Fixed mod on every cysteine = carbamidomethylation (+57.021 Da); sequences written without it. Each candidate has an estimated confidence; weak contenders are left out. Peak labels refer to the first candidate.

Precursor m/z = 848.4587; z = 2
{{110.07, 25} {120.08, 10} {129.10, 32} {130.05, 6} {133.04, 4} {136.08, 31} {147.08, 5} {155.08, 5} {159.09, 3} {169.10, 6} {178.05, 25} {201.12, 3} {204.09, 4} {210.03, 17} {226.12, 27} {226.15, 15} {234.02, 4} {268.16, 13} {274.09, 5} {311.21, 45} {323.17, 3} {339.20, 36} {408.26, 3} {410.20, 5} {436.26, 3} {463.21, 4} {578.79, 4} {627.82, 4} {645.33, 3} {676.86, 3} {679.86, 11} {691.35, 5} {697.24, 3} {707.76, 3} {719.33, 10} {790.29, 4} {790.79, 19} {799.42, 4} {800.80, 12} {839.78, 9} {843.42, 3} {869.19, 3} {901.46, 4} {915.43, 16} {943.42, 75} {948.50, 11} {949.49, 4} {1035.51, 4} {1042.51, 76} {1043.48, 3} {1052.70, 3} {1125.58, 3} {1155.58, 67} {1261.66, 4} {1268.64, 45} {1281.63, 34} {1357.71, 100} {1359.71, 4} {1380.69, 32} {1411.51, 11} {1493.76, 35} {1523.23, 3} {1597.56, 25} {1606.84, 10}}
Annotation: [(1357.71, "y14+"), (169.10, "b2+"), (226.12, "b3+"), (339.20, "b4+"), (436.26, "b5+"), (1281.63, "b14+"), (1380.69, "b15+"), (1493.76, "b16+"), (311.21, "a4+"), (408.26, "a5+"), (268.16, "internal PGL"), (323.17, "internal PPAG"), (410.20, "internal PPAGS"), (110.07, "H immonium")]
Putative peptide: APGLPPAGSPPDSHVLLA
Assignment confidence: 98%
Formula: C77H122N20O23; Precursor mass error: +2.2 ppm; Matched intensity: 36%; Backbone bonds with an ion: 7 of 17; Source protein: Alpha-2-HS-glycoprotein (AHSG, P02765); Protein positions: 285-302; Species: Homo sapiens; Order not fixed by the main ion series: A1-P2, P6-H14, L17-A18

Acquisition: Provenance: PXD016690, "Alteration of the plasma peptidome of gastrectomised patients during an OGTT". The biological source of the sample is Homo sapiens. Plasma (50 µL) precipitated with 80% acetonitrile (with bovine insulin internal standard), supernatant dried under nitrogen, Oasis HLB PRiME SPE cleanup, reconstituted in 0.1% formic acid; LC-MS on Q Exactive Plus. Conditions of this sample: material: blood plasma; extract: acetonitrile precipitation and HLB solid-phase extraction (peptides). Enzyme field: none; sample not digested.